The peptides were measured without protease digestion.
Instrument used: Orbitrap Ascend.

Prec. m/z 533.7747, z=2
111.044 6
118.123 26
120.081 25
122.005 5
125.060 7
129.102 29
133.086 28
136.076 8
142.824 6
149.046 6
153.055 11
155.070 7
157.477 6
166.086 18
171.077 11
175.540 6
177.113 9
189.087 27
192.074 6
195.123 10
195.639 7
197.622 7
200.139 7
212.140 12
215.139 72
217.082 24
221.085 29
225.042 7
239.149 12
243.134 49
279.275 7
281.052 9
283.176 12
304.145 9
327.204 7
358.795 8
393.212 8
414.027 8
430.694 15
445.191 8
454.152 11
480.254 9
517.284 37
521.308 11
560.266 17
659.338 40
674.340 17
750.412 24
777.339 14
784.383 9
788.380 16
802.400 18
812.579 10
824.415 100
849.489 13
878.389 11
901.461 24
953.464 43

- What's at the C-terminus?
  That is phenylalanine (F).

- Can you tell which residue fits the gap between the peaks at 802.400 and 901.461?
  A residue mass of 99.068, that of valine (V), matches the observed gap of 99.061.

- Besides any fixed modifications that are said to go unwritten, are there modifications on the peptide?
  No reportable modification.

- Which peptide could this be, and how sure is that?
  IEDSTKQVF
Probability: 0.99

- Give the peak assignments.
  824.415: y7
215.139: a2
243.134: b2
953.464: y8
189.087: internal-ST
120.081: F immonium
901.461: b8
166.086: y1
802.400: b7
674.340: b6
171.077: internal-ST-H2O
521.308: y4
784.383: b7-H2O
393.212: y3
445.191: b4

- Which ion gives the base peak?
  At m/z 824.415 the ion is y7, which denotes the last 7 residues (DSTKQVF), charge 1+.

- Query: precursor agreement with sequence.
  Against the calculated m/z of 533.7744, the error is +0.6 ppm.